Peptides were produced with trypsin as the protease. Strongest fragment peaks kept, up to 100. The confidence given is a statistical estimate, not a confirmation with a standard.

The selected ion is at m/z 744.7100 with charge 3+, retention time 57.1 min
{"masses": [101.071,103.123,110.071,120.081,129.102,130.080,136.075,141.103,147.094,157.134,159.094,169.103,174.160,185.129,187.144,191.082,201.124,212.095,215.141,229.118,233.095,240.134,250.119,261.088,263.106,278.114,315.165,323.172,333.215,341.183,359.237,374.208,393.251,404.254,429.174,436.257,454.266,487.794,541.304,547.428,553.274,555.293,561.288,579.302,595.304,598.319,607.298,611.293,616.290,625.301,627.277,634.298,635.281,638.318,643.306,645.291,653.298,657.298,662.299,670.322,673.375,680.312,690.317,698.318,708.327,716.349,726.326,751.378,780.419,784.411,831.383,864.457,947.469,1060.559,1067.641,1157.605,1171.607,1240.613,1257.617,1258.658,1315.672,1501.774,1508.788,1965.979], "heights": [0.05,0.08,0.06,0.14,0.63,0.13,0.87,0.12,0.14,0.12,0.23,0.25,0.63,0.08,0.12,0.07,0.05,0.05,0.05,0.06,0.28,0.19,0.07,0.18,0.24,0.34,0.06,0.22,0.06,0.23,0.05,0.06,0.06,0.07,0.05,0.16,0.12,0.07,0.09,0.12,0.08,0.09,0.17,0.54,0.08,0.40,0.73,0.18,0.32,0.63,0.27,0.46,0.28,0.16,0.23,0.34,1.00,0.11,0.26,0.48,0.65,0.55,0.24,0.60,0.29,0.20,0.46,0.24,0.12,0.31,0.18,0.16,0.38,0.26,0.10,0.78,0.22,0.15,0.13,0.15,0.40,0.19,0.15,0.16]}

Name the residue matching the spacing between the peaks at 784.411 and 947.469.
Difference 163.058, in line with tyrosine (Y) (residue mass 163.063).

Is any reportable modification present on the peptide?
No, none.

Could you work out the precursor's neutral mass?
Using (m/z − 1.00728) × 3, the mass is 2231.108 Da.

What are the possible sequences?
1. YNPAATIWGTPLYWGHAVSK (prob. 0.99)

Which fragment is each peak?
mz,ion
110.071,immonium H
129.102,y_1-H2O
136.075,immonium Y
159.094,immonium W
240.134,internal PAA
250.119,a_2
261.088,b_2-NH3
278.114,b_2
333.215,y_3
341.183,internal PAAT
374.208,internal PLY
404.254,y_4
429.174,b_4-NH3
454.266,internal PAATI
541.304,y_5
579.302,y_10 2+
598.319,y_6
751.378,y_13 2+
784.411,y_7
947.469,y_8
1060.559,y_9
1157.605,y_10
1258.658,y_11
1315.672,y_12
1501.774,y_13

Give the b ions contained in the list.
b2.

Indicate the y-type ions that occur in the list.
y3, y4, y5, y6, y7, y8, y9, y10, y11, y12 and y13.